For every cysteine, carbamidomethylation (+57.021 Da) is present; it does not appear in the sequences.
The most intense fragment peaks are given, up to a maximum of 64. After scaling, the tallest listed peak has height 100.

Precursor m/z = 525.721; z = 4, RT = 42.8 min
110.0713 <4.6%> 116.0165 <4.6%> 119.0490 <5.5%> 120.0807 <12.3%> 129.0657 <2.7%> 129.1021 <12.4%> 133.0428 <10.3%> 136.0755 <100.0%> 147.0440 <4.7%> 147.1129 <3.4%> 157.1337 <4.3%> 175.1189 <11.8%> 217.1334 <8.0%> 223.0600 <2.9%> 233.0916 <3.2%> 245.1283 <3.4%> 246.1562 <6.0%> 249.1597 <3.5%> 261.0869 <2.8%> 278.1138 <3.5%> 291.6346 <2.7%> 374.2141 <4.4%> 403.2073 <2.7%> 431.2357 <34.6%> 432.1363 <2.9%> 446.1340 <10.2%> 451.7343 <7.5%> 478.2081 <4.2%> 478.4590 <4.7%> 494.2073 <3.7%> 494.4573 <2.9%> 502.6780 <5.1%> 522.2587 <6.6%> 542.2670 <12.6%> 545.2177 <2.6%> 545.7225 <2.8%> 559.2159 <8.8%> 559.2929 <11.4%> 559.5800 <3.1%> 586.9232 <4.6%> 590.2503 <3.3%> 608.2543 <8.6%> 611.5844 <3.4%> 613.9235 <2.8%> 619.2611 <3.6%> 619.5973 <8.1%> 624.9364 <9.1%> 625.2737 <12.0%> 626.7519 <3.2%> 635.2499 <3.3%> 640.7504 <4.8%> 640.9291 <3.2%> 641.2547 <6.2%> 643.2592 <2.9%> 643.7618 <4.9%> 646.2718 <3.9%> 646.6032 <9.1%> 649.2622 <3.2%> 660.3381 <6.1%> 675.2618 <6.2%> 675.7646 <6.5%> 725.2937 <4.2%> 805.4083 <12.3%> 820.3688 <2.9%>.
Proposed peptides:
#1 YNM[Oxidation]NANEILYCTQGQAR with a calcium ion in place of two protons (+37.947 Da) (unlocalised) (0.90)
Labelled peaks:
110.0713 <4.6%> [unknown] 116.0165 <4.6%> [unknown] 119.0490 <5.5%> [unknown] 120.0807 <12.3%> [unknown] 129.0657 <2.7%> [unknown] 129.1021 <12.4%> [unknown] 133.0428 <10.3%> [imm. C(cam)] 136.0755 <100.0%> [imm. Y] 147.0440 <4.7%> [unknown] 147.1129 <3.4%> [unknown] 157.1337 <4.3%> [unknown] 175.1189 <11.8%> [y1] 217.1334 <8.0%> [unknown] 223.0600 <2.9%> [unknown] 233.0916 <3.2%> [unknown] 245.1283 <3.4%> [unknown] 246.1562 <6.0%> [y2] 249.1597 <3.5%> [unknown] 261.0869 <2.8%> [b2-17] 278.1138 <3.5%> [b2] 291.6346 <2.7%> [unknown] 374.2141 <4.4%> [y3] 403.2073 <2.7%> [unknown] 431.2357 <34.6%> [y4] 432.1363 <2.9%> [unknown] 446.1340 <10.2%> [unknown] 451.7343 <7.5%> [unknown] 478.2081 <4.2%> [unknown] 478.4590 <4.7%> [unknown] 494.2073 <3.7%> [unknown] 494.4573 <2.9%> [unknown] 502.6780 <5.1%> [unknown] 522.2587 <6.6%> [unknown] 542.2670 <12.6%> [y5-17] 545.2177 <2.6%> [unknown] 545.7225 <2.8%> [unknown] 559.2159 <8.8%> [unknown] 559.2929 <11.4%> [y5] 559.5800 <3.1%> [unknown] 586.9232 <4.6%> [unknown] 590.2503 <3.3%> [unknown] 608.2543 <8.6%> [unknown] 611.5844 <3.4%> [unknown] 613.9235 <2.8%> [unknown] 619.2611 <3.6%> [unknown] 619.5973 <8.1%> [unknown] 624.9364 <9.1%> [unknown] 625.2737 <12.0%> [unknown] 626.7519 <3.2%> [unknown] 635.2499 <3.3%> [unknown] 640.7504 <4.8%> [unknown] 640.9291 <3.2%> [unknown] 641.2547 <6.2%> [unknown] 643.2592 <2.9%> [unknown] 643.7618 <4.9%> [unknown] 646.2718 <3.9%> [unknown] 646.6032 <9.1%> [unknown] 649.2622 <3.2%> [unknown] 660.3381 <6.1%> [y6] 675.2618 <6.2%> [unknown] 675.7646 <6.5%> [unknown] 725.2937 <4.2%> [unknown] 805.4083 <12.3%> [unknown] 820.3688 <2.9%> [y7].

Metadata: Recorded for this sample: organism: Brassica napus; material: rapeseed protein isolate; extract: alkaline extraction, acid precipitation, soluble at pH 7.2, ultrafiltration 3 kDa. Digest: trypsin. Fragmentation was carried out by HCD, with Orbitrap Exploris 480 as the instrument.